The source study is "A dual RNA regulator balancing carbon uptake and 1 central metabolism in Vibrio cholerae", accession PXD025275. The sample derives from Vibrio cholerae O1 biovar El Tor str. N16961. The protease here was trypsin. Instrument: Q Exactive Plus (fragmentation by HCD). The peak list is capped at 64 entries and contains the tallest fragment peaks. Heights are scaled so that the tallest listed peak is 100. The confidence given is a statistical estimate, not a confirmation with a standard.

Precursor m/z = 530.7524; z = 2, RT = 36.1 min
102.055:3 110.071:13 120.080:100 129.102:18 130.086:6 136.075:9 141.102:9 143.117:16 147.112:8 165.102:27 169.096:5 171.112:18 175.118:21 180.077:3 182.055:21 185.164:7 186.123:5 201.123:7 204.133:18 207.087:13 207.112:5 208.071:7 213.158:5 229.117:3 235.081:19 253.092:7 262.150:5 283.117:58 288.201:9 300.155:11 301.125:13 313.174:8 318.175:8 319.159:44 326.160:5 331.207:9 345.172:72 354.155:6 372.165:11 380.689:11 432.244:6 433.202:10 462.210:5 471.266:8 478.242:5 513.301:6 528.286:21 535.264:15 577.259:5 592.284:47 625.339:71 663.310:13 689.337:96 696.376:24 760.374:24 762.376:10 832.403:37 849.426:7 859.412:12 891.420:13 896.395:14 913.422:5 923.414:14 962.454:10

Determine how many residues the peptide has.
10 residues long.

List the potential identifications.
FH[+15.9949]APGGM[+15.9949]GVR (90%)

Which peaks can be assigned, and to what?
immonium H 110.071, immonium F 120.080, internal AP-CO 141.102, internal AP 169.096, y1 175.118, b2-H2O 283.117, b2 301.125, y7-CH4SO^2 313.174, y3 331.207, y7^2 345.172, b3-H2O 354.155, b3 372.165, y8^2 380.689, y5-CH4SO 471.266, y4 478.242, y6-CH4SO 528.286, y5 535.264, y6 592.284, y7-CH4SO 625.339, y7 689.337, y8-CH4SO 696.376, y8 760.374, y9-CH4SO 849.426, y9-NH3 896.395, y9 913.422